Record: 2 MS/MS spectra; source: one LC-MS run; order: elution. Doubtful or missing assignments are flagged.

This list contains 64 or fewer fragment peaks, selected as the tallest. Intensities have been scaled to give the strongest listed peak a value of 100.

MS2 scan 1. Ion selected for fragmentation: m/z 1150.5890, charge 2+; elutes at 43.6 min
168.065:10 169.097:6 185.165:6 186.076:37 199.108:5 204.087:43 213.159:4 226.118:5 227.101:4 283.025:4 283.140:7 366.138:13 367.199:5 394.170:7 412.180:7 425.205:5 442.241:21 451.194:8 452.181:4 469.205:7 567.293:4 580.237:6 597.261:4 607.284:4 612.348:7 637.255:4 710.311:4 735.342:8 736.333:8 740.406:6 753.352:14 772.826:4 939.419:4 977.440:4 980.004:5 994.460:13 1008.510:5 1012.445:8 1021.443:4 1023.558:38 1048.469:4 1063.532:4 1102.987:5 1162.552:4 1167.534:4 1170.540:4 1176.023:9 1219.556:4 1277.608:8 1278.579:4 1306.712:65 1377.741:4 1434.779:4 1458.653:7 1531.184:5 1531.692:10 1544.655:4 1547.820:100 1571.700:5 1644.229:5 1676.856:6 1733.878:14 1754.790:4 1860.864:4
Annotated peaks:
y4	442.24
y6 +GL	612.35
y7 +Q	740.41
y10 +P[+15.9949]GI	1023.56
y13 +P[+15.9949]GL	1306.71
y14 +A	1377.74
y15 +G	1434.78
y16 +P[+15.9949]	1547.82
y17 +E	1676.86
y18 +G	1733.88
y20^2 +PQ	980.00
y21^2 +G	1008.51
b6	567.29
b8 +GE	753.35
b11 +P[+15.9949]GA	994.46
b14 +P[+15.9949]GL	1277.61
y22-H2O^2	1063.53
b7-NH3	607.28
b8-H2O	735.34
b8-NH3	736.33
b11-NH3	977.44
int(PQ)	226.12
int(QGP)	283.14
int(PQGE)	412.18
Matches: {"GVQGPQGEP[+15.9949]GAP[+15.9949]GLP[+15.9949]GIQGLP[+15.9949]GPR": "70%"}
Neutral mass: 2299.163 Da

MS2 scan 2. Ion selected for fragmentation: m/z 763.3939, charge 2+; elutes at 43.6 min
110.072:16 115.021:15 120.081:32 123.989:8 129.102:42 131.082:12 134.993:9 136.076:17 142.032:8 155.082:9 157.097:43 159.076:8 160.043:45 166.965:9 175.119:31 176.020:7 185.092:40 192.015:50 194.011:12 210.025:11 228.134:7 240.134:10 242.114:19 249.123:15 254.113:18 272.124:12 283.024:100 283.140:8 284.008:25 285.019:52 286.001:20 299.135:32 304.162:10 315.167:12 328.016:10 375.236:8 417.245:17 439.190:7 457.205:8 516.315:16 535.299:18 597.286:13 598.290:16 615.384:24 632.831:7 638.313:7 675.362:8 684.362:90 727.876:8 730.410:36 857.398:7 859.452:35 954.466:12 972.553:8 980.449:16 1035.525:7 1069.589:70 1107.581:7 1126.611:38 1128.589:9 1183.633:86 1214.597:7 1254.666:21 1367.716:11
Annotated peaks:
y1 +R	175.12
y2 +E	304.16
y3 +I	417.25
y4 +V	516.32
y5 +V	615.38
y6 +D	730.41
y7 +E	859.45
y9 +PL	1069.59
y9^2	535.30
y10 +G	1126.61
y11 +G	1183.63
y12 +A	1254.67
y13 +P[+15.9949]	1367.72
y13^2	684.36
y14^2 +S	727.88
b2 +AS	159.08
b3 +P[+15.9949]	272.12
b6 +AGG	457.21
y13-H2O^2	675.36
b3-H2O	254.11
b6-H2O	439.19
a2	131.08
int(GP)	155.08
int(P[+15.9949]A-CO)	157.10
int(P[+15.9949]A)	185.09
int(P[+15.9949]AG)	242.11
int(AGGP)	283.14
int(P[+15.9949]AGG)	299.14
Matches: {"ASP[+15.9949]AGGPLEDVVIER": "90%"}
Matched intensity: 53% | Cleavages seen: 13 of 14 | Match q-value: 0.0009 | Neutral mass: 1524.773 Da

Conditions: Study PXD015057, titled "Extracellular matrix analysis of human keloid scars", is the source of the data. Species sampled: Homo sapiens. The sample: material: dermis (de-epithelialized skin); extract: 0.5 M sodium chloride (loosely bound ECM fraction). Proteins were cut into peptides with trypsin. MS instrument: Q Exactive.